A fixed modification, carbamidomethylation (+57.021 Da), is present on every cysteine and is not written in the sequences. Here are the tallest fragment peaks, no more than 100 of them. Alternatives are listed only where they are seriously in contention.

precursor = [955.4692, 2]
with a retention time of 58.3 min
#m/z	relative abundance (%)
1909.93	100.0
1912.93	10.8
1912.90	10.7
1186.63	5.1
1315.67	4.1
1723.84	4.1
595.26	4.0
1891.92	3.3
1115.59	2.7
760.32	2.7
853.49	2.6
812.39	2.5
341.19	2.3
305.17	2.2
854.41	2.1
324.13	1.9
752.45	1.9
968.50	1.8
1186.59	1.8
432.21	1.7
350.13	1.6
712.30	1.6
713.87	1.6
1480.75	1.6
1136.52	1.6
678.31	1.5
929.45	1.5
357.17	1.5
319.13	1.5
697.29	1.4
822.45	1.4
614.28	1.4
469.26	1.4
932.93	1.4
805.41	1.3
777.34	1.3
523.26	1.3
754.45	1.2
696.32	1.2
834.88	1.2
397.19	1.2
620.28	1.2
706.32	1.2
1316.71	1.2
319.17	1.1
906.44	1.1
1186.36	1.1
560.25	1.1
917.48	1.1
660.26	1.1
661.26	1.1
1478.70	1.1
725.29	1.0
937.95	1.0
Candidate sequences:
  VSTSGYEAFDTGLLQHGK, probability 99%
Modifications: none
Chemical formula: C84H128N22O29
Intensity explained: 64%
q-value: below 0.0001
Fragment assignments: 341.19 -> y3; 357.17 -> b4-H2O; 432.21 -> b5; 469.26 -> y4; 595.26 -> b6; 706.32 -> b7-H2O; 752.45 -> y7; 777.34 -> b8-H2O; 853.49 -> y8; 968.50 -> y9; 1115.59 -> y10; 1186.63 -> y11; 1315.67 -> y12; 1478.70 -> y13; 1723.84 -> y16; 1909.93 -> parent

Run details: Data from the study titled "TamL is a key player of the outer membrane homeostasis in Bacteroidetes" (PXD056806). Organism(s): Flavobacterium johnsoniae. Recorded for this sample: medium: CYE medium. The digest was prepared with trypsin. What were the spectra measured on? timsTOF Pro.